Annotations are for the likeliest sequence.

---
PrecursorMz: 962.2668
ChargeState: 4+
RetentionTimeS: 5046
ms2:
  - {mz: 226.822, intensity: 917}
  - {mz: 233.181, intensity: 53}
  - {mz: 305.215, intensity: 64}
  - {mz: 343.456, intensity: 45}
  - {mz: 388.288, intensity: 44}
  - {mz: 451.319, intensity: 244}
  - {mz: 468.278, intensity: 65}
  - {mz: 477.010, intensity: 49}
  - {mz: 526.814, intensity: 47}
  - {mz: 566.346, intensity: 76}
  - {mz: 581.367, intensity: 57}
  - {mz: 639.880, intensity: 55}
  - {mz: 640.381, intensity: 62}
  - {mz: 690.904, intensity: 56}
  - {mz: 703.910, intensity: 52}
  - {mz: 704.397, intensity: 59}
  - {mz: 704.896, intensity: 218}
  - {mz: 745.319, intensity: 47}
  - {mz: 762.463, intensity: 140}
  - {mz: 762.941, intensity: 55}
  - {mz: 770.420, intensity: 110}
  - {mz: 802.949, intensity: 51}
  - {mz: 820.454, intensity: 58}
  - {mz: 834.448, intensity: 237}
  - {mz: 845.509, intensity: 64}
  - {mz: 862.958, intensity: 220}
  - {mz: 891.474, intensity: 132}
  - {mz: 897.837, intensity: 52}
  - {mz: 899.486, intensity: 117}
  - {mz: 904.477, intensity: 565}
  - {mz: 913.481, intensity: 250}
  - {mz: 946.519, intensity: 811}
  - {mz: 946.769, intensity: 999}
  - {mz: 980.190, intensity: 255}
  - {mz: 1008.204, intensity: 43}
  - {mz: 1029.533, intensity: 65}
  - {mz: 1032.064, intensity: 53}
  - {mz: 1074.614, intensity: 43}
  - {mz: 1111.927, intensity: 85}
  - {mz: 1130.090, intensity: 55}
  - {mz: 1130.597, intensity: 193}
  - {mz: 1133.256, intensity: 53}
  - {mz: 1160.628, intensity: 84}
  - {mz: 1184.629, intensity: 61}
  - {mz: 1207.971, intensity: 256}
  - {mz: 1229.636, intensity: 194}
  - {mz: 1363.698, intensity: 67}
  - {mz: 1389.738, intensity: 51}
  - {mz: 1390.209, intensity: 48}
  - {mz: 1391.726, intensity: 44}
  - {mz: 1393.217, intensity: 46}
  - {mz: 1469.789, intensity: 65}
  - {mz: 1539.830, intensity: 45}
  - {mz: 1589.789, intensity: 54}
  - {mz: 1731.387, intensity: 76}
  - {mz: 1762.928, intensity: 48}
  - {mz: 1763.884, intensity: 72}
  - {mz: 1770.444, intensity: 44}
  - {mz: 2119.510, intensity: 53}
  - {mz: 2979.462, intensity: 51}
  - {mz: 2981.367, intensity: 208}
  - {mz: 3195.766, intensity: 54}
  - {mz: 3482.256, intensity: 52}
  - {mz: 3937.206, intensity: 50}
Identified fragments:
451.319  y(1)
762.463  y(4)
566.346  y(2)
468.278  b(1)
845.509  y(5)-CH4SO
305.215  whole tag
581.367  b(2)
1130.090  b(17)++
703.910  b(9)++
897.837  b(18)+++
802.949  b(11)++
1391.726  y(19)++
Likeliest peptide: [+304.2071]-YLIQELGREPTPEEIADK[+304.2071]MDM[+15.9949]PVDK[+304.2071]
Chance of being right: 50%
Next best: [+304.2071]-YLIQELGREPTPEEIADK[+304.2071]M[+15.9949]DMPVDK[+304.2071] - 35%
Organism: Bdellovibrio bacteriovorus

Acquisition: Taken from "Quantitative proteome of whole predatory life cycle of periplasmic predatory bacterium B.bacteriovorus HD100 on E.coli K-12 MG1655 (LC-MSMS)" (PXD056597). Taxonomy: Bdellovibrio bacteriovorus HD100. Digestion protease: trypsin. MS/MS acquired on Orbitrap Fusion Lumos.